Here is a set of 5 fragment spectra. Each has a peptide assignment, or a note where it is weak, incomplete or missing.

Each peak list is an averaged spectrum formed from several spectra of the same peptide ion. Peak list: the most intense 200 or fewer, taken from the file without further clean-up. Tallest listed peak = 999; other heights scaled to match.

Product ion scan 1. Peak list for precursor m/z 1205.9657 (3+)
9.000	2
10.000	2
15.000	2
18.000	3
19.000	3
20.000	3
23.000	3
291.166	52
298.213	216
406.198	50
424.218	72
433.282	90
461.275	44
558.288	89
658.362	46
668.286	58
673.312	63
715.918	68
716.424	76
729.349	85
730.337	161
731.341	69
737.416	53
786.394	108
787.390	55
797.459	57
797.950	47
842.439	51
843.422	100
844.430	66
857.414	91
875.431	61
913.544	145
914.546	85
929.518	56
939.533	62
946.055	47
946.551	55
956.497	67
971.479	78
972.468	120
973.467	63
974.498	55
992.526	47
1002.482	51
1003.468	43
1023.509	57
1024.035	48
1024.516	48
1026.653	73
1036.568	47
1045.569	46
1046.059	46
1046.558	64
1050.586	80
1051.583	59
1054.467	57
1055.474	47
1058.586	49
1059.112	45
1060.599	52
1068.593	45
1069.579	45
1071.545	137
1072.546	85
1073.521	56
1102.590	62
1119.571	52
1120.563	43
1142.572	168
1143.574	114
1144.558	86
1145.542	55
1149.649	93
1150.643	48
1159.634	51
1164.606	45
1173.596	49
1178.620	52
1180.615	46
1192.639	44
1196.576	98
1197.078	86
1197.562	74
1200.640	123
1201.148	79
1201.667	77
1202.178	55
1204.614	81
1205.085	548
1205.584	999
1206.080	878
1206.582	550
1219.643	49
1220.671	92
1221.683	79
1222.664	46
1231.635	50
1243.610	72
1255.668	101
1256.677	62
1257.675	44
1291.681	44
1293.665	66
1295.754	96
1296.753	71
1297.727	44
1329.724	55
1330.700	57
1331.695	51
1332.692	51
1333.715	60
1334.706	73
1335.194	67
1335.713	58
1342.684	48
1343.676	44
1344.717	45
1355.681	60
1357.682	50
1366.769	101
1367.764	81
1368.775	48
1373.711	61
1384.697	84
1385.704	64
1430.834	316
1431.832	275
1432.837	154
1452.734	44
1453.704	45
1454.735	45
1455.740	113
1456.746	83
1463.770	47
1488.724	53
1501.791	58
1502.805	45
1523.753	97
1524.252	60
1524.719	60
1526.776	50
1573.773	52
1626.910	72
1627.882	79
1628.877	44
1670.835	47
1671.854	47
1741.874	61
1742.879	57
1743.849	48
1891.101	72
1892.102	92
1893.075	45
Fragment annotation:
  558.288 y5
  673.312 y6
  730.337 y7
  843.422 y8
  972.468 y9
  1071.545 y10
  1142.572 y11
  1255.668 y12
  1384.697 y13
  1455.740 y14
  1526.776 y15
  875.431 b9
  974.498 b10
  1045.569 b20(2+)
  857.414 b9-H2O
  956.497 b10-H2O
  1119.571 b11-H2O
  1344.717 b13-H2O
  1036.568 b20-H2O(2+)
  1463.770 b29-NH3(2+)
  298.213 int LLA
  731.341 y7+i
  844.430 y8+i
  973.467 y9+i
  1046.059 b20(2+)+i
  1046.558 b20(2+)+2i
  1072.546 y10+i
  1120.563 b11-H2O+i
  1143.574 y11+i
  1256.677 y12+i
  1257.675 y12+2i
  1385.704 y13+i
  1456.746 y14+i
Ranked matches:
- IAAGTQTMTVYKPITLLAN(deam)TAAEIAVELGN(deam)GQEPK, fairly confident
Chemical formula: C159H263N39O54S
Calculated monoisotopic mass: 3614.8753 Da
Matched intensity: 21%
From protein: D-xylose-binding periplasmic protein (xylF, P37387)

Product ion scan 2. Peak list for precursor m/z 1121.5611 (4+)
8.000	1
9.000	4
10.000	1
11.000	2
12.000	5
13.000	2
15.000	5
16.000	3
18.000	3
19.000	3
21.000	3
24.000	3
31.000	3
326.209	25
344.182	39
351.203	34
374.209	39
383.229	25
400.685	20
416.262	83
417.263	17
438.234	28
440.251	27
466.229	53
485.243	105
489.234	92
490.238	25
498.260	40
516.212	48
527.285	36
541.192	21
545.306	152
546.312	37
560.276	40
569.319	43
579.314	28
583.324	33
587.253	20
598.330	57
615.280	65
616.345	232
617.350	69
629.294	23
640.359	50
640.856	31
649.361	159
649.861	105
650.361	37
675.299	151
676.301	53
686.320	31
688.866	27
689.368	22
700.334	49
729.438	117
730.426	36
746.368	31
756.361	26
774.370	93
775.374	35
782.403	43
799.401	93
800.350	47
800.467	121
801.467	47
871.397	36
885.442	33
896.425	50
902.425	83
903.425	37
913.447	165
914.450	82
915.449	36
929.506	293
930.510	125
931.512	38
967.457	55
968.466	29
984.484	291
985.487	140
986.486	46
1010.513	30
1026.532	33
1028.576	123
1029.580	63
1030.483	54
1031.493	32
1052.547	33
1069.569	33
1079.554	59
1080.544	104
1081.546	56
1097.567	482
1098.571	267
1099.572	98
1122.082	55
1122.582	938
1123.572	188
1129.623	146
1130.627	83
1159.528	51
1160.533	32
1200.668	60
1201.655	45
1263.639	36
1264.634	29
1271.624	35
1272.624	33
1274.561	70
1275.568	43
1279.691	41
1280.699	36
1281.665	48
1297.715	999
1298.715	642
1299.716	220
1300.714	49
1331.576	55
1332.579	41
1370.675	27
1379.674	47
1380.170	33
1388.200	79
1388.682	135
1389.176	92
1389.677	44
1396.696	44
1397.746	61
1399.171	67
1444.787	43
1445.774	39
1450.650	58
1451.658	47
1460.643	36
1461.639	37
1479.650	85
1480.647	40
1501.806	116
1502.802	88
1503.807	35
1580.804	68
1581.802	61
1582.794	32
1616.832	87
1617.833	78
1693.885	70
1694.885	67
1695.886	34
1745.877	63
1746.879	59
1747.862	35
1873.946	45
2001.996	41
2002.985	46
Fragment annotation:
  416.262 y3
  545.306 y4
  616.345 y5
  800.467 y7
  929.506 y8
  1028.576 y9
  1129.623 y10
  1200.668 y11
  1297.715 y12
  649.361 y12(2+)
  1444.787 y13
  1501.806 y14
  1616.832 y15
  1745.877 y16
  1873.946 y17
  2001.996 y18
  440.251 b5
  700.334 b7
  598.330 y5-H2O
  1279.691 y12-H2O
  640.359 y12-H2O(2+)
  1379.674 y25-NH3(2+)
  374.209 int PLY
  485.243 int VQQE
  489.234 int PLYD
  498.260 int PATVE
  516.212 int PASME
  560.276 int PLYDA
  629.294 int PASMEI
  675.299 int PLYDAD
  417.263 y3+i
  490.238 int PLYD+i
  546.312 y4+i
  617.350 y5+i
  640.856 y12-H2O(2+)+i
  649.861 y12(2+)+i
  650.361 y12(2+)+2i
  676.301 int PLYDAD+i
  801.467 y7+i
  930.510 y8+i
  931.512 y8+2i
  1029.580 y9+i
  1130.627 y10+i
  1201.655 y11+i
  1280.699 y12-H2O+i
  1298.715 y12+i
  1299.716 y12+2i
  1300.714 y12+3i
  1380.170 y25-NH3(2+)+i
  1445.774 y13+i
  1502.802 y14+i
  1503.807 y14+2i
  1617.833 y15+i
  1746.879 y16+i
  1747.862 y16+2i
  2002.985 y18+i
Ranked matches:
- IAPASMEIN(deam)ALPSIADIPLYDADVQQEDGFPATVEALAEQIR, fairly confident
Chemical formula: C198H312N48O68S
Calculated monoisotopic mass: 4482.2152 Da
Matched intensity: 47%

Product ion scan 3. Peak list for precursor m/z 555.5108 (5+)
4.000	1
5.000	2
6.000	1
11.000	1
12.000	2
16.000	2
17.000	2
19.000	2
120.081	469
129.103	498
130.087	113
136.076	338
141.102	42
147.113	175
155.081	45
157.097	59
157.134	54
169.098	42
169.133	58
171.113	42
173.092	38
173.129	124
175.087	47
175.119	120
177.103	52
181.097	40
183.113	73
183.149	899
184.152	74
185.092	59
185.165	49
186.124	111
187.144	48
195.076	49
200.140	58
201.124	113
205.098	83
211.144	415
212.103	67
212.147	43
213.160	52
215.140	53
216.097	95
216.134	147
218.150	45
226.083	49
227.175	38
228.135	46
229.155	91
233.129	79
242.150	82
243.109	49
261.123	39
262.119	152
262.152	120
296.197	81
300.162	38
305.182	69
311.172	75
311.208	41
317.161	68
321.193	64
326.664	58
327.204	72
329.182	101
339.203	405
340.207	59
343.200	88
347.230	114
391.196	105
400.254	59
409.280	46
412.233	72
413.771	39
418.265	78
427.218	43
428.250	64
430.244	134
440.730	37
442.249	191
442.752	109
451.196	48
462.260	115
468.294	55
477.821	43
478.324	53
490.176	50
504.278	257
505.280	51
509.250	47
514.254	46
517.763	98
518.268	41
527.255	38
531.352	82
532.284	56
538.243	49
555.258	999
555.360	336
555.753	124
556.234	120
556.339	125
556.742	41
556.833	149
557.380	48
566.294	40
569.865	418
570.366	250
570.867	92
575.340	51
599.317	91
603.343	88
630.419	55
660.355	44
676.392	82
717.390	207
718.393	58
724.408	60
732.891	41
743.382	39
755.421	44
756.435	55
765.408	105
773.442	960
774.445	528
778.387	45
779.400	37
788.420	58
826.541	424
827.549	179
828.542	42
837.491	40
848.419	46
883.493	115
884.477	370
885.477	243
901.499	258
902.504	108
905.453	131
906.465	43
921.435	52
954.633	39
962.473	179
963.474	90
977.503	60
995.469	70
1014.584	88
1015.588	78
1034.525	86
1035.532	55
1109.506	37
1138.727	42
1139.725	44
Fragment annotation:
  147.113 y1
  218.150 y2
  305.182 y3
  418.265 y4
  531.352 y5
  630.419 y6
  826.541 y8
  413.771 y8(2+)
  954.633 y9
  477.821 y9(2+)
  1138.727 y11
  569.865 y11(2+)
  201.124 b2
  329.182 b3
  428.250 b4
  977.503 b9
  1034.525 b10
  517.763 b10(2+)
  566.294 b11(2+)
  129.103 y1-H2O
  130.087 y1-NH3
  200.140 y2-H2O
  400.254 y4-H2O
  183.113 b2-H2O
  311.172 b3-H2O
  509.250 b10-NH3(2+)
  173.129 a2
  296.197 int PVV
  409.280 int PVVI
  451.196 int PTHD
  136.076 Y immonium
  518.268 b10(2+)+i
  570.366 y11(2+)+i
  570.867 y11(2+)+2i
  827.549 y8+i
  828.542 y8+2i
  1035.532 b10+i
  1139.725 y11+i
Ranked matches:
- ISQVPTHDVGPYQNVPSKPVVILSAK, confident
Chemical formula: C126H205N33O37
Calculated monoisotopic mass: 2772.5174 Da
Matched intensity: 25%
From protein: Peptidyl-prolyl cis-trans isomerase A (ppiA, P0AFL3)

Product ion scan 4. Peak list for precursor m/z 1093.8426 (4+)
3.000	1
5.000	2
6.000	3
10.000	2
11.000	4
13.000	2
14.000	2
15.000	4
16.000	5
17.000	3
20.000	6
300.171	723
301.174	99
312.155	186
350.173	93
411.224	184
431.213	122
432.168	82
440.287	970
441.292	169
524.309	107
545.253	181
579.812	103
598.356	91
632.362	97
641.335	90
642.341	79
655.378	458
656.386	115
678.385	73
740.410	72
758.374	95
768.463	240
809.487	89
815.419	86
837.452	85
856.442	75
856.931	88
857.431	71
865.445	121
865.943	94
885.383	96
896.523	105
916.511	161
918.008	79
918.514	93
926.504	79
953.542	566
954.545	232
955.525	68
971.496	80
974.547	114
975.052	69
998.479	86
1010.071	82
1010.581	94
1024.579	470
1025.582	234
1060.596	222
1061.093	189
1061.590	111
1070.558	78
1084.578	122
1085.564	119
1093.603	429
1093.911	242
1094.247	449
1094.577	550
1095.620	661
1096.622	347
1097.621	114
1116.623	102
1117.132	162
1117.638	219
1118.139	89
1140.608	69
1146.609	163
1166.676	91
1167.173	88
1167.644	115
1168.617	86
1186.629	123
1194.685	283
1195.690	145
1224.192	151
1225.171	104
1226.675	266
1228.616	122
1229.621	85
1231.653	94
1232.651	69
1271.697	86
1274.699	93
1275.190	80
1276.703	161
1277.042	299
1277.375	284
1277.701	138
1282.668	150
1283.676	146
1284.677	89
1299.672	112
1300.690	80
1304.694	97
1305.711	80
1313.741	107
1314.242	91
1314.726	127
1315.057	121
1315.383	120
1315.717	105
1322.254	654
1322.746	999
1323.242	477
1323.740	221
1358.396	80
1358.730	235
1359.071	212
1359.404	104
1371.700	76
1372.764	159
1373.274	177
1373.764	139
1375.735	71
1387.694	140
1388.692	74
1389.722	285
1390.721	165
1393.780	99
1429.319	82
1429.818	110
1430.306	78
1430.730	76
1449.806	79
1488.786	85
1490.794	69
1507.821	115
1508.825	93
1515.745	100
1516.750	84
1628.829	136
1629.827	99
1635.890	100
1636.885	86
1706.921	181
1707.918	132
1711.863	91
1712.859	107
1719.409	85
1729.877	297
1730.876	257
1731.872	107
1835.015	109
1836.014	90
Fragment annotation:
  440.287 y4
  598.356 y6
  655.378 y7
  768.463 y8
  896.523 y9
  953.542 y10
  1024.579 y11
  1095.620 y12
  1194.685 y13
  1393.780 y15
  1507.821 y16
  1635.890 y17
  1706.921 y18
  1835.015 y19
  918.008 y19(2+)
  974.547 y20(2+)
  1010.071 y21(2+)
  1060.596 y22(2+)
  1117.132 y23(2+)
  1166.676 y24(2+)
  1224.192 y25(2+)
  1322.254 y27(2+)
  1372.764 y28(2+)
  1429.319 y29(2+)
  1276.703 y37(3+)
  1314.726 y38(3+)
  1358.396 y39(3+)
  300.171 b2
  431.213 b3
  545.253 b4
  885.383 b7
  998.479 b8
  1387.694 b11
  1515.745 b12
  758.374 b12(2+)
  1628.829 b13
  1729.877 b14
  865.445 b14(2+)
  1070.558 b18(2+)
  1140.608 b31(3+)
  524.309 y5-NH3
  1490.794 y16-NH3
  1313.741 y27-NH3(2+)
  1711.863 b14-H2O
  1712.859 b14-NH3
  856.442 b14-H2O(2+)
  856.931 b14-NH3(2+)
  1168.617 b20-H2O(2+)
  312.155 int PVD
  411.224 int PVDV
  432.168 int WMN
  301.174 b2+i
  441.292 y4+i
  656.386 y7+i
  857.431 b14-NH3(2+)+i
  865.943 b14(2+)+i
  918.514 y19(2+)+i
  954.545 y10+i
  975.052 y20(2+)+i
  1010.581 y21(2+)+i
  1025.582 y11+i
  1061.093 y22(2+)+i
  1061.590 y22(2+)+2i
  1096.622 y12+i
  1097.621 y12+2i
  1117.638 y23(2+)+i
  1118.139 y23(2+)+2i
  1167.173 y24(2+)+i
  1195.690 y13+i
  1277.042 y37(3+)+i
  1277.375 y37(3+)+2i
  1277.701 y37(3+)+3i
  1314.242 y27-NH3(2+)+i
  1315.057 y38(3+)+i
  1315.383 y38(3+)+2i
  1315.717 y38(3+)+3i
  1322.746 y27(2+)+i
  1323.242 y27(2+)+2i
  1323.740 y27(2+)+3i
  1358.730 y39(3+)+i
  1359.071 y39(3+)+2i
  1359.404 y39(3+)+3i
  1373.274 y28(2+)+i
  1373.764 y28(2+)+2i
  1388.692 b11+i
  1429.818 y29(2+)+i
  1430.306 y29(2+)+2i
  1508.825 y16+i
  1516.750 b12+i
  1629.827 b13+i
  1636.885 y17+i
  1707.918 y18+i
  1730.876 b14+i
  1731.872 b14+2i
  1836.014 y19+i
Ranked matches:
- IWMNPNELNKFQLTPVDVITAIKAQNAQVAAGQLGGTPPVK, confident
Chemical formula: C197H319N53O57S
Calculated monoisotopic mass: 4371.3413 Da
Matched intensity: 73%
From protein: Multidrug efflux pump subunit AcrB (acrB, P31224)

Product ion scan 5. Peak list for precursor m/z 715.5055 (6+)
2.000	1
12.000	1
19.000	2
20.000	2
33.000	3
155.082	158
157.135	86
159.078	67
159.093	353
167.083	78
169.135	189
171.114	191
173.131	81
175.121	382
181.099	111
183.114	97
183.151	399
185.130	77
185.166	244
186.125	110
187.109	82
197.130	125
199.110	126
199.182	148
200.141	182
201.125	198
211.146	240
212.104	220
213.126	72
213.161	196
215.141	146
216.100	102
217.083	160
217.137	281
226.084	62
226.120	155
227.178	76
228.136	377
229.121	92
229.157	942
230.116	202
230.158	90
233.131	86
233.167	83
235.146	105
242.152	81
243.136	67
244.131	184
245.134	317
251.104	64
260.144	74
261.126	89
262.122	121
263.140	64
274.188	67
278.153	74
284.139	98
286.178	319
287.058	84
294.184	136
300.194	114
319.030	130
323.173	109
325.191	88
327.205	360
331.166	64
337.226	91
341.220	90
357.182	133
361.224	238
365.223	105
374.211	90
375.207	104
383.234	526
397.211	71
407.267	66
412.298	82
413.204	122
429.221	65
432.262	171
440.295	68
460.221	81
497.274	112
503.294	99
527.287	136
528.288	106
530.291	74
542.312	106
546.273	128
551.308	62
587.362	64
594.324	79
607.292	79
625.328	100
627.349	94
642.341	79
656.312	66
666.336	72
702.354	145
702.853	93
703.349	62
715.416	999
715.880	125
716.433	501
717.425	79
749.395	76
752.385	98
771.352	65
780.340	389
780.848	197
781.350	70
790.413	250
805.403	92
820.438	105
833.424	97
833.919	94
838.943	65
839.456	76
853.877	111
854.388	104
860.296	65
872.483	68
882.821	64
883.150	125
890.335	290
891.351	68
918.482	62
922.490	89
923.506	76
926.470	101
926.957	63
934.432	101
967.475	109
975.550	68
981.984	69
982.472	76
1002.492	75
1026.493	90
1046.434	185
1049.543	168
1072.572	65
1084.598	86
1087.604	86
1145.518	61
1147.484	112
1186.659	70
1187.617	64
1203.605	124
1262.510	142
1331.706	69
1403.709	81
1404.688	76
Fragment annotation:
  294.184 y2
  407.267 y3
  922.490 y7
  530.291 y8(2+)
  1187.617 y9
  594.324 y9(2+)
  1403.709 y11
  702.354 y11(2+)
  833.424 y13(2+)
  926.470 y14(2+)
  228.136 b2
  357.182 b3
  749.395 b7
  375.207 b7(2+)
  820.438 b8
  967.475 b9
  656.312 b12(2+)
  981.984 y15-NH3(2+)
  331.166 b6-NH3(2+)
  200.141 a2
  159.093 W immonium
  702.853 y11(2+)+i
  703.349 y11(2+)+2i
  833.919 y13(2+)+i
  923.506 y7+i
  926.957 y14(2+)+i
  982.472 y15-NH3(2+)+i
Ranked matches:
- INELAHAAM(ox)TN(deam)QDYPTFNFLQWYVSEQHEEEKLFK, tentative
- INELAHAAM(ox)TNQDYPTFN(deam)FLQWYVSEQHEEEKLFK, tentative
From protein: Bacterial non-heme ferritin (ftnA, P0A998)

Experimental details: The sample analysed here came from Escherichia coli. Fragmentation | HCD.